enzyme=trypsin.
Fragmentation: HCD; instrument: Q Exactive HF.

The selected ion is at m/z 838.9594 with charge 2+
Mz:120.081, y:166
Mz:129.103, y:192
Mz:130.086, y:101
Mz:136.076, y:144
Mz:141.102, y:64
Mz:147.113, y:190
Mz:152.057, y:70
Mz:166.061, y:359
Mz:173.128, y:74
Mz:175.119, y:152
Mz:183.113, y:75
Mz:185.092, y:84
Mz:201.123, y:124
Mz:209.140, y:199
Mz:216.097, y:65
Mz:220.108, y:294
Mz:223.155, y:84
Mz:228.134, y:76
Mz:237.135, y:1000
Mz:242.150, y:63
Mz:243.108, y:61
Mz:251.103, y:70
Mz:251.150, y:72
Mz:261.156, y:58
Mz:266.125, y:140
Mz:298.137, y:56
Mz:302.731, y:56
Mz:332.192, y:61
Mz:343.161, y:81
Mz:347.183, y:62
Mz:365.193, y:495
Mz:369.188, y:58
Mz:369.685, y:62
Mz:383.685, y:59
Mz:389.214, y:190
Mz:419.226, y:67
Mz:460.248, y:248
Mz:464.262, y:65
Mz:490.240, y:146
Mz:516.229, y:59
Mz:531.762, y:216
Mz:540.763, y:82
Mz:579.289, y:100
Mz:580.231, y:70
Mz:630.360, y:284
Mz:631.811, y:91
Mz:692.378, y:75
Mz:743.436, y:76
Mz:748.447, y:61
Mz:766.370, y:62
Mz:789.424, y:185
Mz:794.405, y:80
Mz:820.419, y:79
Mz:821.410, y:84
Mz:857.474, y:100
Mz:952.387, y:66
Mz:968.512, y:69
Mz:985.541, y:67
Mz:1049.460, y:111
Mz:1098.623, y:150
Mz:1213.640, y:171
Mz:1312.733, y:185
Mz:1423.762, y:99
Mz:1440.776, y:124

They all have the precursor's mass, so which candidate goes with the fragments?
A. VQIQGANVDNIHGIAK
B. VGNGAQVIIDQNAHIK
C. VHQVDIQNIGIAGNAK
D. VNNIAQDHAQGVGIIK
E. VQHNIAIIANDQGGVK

C, i.e. VHQVDIQNIGIAGNAK. b and y ions matched to peaks: 3 for A, 2 for B, 19 for C, 2 for D and 5 for E.

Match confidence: confident
Assignments: 129.103 y1-H2O; 130.086 y1-NH3; 147.113 y1; 201.123 y2-NH3; 209.140 a2; 228.134 QV internal; 237.135 b2; 242.150 IQ internal; 243.108 QN internal; 266.125 HQ internal; 332.192 y3; 343.161 QVD internal; 347.183 b3-H2O; 365.193 b3; 389.214 y4; 460.248 y5; 464.262 b4; 579.289 b5; 630.360 y7; 692.378 b6; 743.436 y8; 789.424 y15²⁺; 820.419 b7; 857.474 y9; 968.512 y10-NH3; 985.541 y10; 1098.623 y11; 1213.640 y12; 1312.733 y13; 1423.762 y14-NH3; 1440.776 y14